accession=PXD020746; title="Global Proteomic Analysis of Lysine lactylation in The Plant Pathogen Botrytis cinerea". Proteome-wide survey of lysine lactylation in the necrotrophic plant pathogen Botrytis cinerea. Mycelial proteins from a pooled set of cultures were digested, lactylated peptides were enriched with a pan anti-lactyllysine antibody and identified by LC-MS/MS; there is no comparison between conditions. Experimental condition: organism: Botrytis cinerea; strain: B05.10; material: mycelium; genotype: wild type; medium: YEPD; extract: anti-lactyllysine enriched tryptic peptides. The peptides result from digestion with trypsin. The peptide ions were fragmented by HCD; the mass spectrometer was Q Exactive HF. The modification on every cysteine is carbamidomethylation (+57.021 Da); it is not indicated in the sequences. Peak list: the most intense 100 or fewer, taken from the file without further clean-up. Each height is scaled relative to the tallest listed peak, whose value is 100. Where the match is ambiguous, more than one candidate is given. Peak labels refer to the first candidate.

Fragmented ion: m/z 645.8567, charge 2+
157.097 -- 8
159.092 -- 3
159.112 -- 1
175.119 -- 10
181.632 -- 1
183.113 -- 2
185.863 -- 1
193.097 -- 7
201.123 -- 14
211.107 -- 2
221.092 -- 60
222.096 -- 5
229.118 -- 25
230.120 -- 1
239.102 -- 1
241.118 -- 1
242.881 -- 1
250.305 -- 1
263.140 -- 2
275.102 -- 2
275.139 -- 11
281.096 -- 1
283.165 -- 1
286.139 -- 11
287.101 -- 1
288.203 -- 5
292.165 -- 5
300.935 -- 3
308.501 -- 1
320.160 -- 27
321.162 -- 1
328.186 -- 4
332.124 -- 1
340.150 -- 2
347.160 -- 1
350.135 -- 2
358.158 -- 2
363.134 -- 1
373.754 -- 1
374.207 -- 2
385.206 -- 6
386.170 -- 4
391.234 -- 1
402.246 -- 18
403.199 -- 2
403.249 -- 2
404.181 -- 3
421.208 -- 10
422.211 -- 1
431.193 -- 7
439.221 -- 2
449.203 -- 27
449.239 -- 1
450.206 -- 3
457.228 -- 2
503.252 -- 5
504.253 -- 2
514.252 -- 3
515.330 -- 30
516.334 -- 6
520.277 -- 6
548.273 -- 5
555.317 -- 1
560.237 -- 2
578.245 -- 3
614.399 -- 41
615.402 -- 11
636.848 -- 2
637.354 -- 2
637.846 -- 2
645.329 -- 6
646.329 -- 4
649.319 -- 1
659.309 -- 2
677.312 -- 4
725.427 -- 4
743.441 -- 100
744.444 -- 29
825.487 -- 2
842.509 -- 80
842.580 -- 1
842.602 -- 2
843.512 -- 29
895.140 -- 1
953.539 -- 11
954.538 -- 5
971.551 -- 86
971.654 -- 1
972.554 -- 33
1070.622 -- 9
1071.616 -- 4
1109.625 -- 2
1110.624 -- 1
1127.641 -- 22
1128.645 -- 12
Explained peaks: 175.119 is y1 +R, 288.203 is y2 +L, 402.246 is y3 +N, 515.330 is y4 +I, 614.399 is y5 +V, 743.441 is y6 +E, 842.509 is y7 +V, 971.551 is y8 +E, 1070.622 is y9 +V, 1127.641 is y10 +G, 221.092 is b2 +YG, 320.160 is b3 +V, 449.203 is b4 +E, 548.273 is b5 +V, 677.312 is b6 +E, 725.427 is y6-H2O, 825.487 is y7-NH3, 953.539 is y8-H2O, 1109.625 is y10-H2O, 555.317 is y10-H2O++, 431.193 is b4-H2O, 659.309 is b6-H2O, 193.097 is a2, 292.165 is a3, 421.208 is a4, 520.277 is a5, 649.319 is a6, 636.848 is precursor-H2O++, 157.097 is internal-GV, 201.123 is internal-VE-CO, 211.107 is internal-VE-H2O, 229.118 is internal-VE, 286.139 is internal-GVE, 328.186 is internal-VEV, 340.150 is internal-EVE-H2O, 358.158 is internal-EVE, 385.206 is internal-GVEV, 457.228 is internal-VEVE, 222.096 is b2 isotope, 230.120 is internal-VE isotope, 321.162 is b3 isotope, 403.249 is y3 isotope, 422.211 is a4 isotope, 450.206 is b4 isotope, 516.334 is y4 isotope, 615.402 is y5 isotope, 744.444 is y6 isotope, 843.512 is y7 isotope, 954.538 is y8-H2O isotope, 972.554 is y8 isotope, 1071.616 is y9 isotope, 1110.624 is y10-H2O isotope, 1128.645 is y10 isotope
Proposed sequence: YGVEVEVINLR (prob. 0.80); else YGVEVEVLNLR (prob. 0.20)
The sequence fits with Ile and with Leu.